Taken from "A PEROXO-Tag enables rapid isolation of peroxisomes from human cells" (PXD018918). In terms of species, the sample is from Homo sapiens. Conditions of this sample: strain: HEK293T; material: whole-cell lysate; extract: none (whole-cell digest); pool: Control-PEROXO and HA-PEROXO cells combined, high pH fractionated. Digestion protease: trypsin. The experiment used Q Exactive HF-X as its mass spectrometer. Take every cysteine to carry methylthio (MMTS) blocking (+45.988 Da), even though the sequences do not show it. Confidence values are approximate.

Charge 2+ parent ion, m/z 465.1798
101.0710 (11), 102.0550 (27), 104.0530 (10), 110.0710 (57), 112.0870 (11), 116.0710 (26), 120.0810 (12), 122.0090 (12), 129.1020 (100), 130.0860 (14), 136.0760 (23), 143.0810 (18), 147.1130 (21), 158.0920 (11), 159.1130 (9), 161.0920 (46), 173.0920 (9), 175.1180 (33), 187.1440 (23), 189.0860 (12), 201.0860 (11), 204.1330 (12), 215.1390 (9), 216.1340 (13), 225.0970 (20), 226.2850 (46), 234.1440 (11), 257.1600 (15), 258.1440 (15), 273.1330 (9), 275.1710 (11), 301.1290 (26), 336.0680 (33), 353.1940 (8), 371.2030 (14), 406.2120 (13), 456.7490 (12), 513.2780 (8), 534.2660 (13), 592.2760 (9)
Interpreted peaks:
* 101.0710 = Imm-Q
* 104.0530 = Imm-M
* 129.1020 = y1-H2O
* 130.0860 = y1-NH3
* 147.1130 = y1
* 161.0920 = a2
* 189.0860 = b2
* 257.1600 = y2-H2O
* 258.1440 = y2-NH3
* 275.1710 = y2
* 406.2120 = y3
* 592.2760 = y5
Peptide: TSCADMQK (prob. 0.99)
Mods: only the fixed ones
Formula: C34H60N10O14S3
Theoretical neutral mass: 928.3453 Da
Precursor mass error: -0.2 ppm
Matched intensity: 35%
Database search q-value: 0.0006
Protein match: Chromosome-associated kinesin KIF4A (KIF4A, O95239)
Location: 893-900
Stretches of unproven order: T1-S2, A4-D5